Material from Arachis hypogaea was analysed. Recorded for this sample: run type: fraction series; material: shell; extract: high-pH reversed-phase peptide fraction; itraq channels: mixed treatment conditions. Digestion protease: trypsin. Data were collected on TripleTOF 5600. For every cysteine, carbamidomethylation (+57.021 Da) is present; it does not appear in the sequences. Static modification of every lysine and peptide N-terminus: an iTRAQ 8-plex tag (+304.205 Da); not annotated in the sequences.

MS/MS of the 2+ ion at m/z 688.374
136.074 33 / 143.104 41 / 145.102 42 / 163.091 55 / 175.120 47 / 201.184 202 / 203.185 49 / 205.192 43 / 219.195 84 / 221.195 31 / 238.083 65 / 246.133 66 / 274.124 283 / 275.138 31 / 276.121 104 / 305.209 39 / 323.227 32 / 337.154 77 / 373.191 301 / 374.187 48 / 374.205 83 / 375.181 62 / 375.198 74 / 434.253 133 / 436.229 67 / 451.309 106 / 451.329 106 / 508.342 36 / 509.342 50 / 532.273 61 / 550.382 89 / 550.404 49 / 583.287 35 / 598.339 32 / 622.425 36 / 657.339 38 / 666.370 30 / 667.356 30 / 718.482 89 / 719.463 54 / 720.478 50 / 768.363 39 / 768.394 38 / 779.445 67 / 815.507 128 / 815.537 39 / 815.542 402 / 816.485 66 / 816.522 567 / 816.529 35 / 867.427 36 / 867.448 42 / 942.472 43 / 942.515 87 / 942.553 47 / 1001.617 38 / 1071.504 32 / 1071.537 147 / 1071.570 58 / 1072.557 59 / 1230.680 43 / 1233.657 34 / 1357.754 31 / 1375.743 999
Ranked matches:
1) EYLSGFISR 0.90
Mods: only the fixed ones
Elemental formula: C56[13C]7H98N15[15N]O18
Monoisotopic mass: 1374.7450 Da
Bond coverage: 4 of 8
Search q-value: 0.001
Precursor neutral mass: 1374.733 Da
Peaks accounted for:
  175.120 y1 +R
  666.370 y6
  779.445 y7 +L
  942.515 y8 +Y
  434.253 b1 +E
  136.074 imm Y